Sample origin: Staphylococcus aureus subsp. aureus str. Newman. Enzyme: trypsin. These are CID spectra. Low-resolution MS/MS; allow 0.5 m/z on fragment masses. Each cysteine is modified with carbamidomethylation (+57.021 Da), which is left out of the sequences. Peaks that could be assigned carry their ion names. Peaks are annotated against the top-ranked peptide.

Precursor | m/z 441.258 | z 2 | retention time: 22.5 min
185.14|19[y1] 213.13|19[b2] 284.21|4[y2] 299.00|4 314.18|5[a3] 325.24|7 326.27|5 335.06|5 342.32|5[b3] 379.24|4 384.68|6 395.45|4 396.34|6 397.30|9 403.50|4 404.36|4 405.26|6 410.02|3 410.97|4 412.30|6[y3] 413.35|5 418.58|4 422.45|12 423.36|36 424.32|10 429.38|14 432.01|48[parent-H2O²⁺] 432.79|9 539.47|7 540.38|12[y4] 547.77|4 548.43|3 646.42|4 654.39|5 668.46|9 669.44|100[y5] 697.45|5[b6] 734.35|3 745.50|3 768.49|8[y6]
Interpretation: IVEQQVR(+10) - almost certain, 99%
Modified residues: a heavy SILAC label on R7; Calculated mass: 880.5006 Da; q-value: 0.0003; Organism: Staphylococcus aureus